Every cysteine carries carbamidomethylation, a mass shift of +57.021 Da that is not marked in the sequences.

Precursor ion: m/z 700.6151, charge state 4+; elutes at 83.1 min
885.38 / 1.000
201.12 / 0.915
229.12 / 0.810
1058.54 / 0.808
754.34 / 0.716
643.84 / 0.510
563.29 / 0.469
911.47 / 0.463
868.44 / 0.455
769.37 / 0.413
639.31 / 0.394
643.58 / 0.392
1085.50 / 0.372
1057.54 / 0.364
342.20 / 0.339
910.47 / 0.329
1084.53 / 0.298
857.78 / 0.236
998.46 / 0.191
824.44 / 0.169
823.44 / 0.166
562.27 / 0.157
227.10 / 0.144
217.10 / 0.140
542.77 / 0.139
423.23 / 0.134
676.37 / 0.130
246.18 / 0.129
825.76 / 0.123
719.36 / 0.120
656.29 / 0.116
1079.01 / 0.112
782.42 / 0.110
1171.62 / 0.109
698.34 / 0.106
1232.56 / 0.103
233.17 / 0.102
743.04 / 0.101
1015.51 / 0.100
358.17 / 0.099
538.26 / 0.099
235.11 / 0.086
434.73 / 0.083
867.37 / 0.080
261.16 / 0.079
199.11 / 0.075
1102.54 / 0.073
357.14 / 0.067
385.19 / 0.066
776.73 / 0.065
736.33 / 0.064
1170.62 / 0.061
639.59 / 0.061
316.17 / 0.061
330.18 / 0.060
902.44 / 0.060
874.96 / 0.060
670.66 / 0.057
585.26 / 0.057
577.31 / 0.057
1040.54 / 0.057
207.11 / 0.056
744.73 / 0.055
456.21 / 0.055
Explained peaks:
m/z 246.18: y2
m/z 874.96: y15^2+
m/z 910.47: y16^2+
m/z 744.73: y20^3+
m/z 782.42: y21^3+
m/z 857.78: y23^3+
m/z 643.58: y23^4+
m/z 229.12: b2
m/z 1079.01: b19^2+
m/z 201.12: a2
m/z 639.31: int. PEINAN
m/z 643.84: y23^4+ isotope
Likeliest peptide: DIPEINANLAPIRNDLPDFINAVVK, carrying a calcium ion in place of two protons (+37.947 Da) at an undetermined site, 40%

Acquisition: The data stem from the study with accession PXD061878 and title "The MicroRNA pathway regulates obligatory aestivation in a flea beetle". Sample: Psylliodes chrysocephalus. Sample conditions: material: whole body, adult females (pool of 4). The proteins underwent trypsin digestion. MS instrument: Q Exactive | fragmentation: HCD.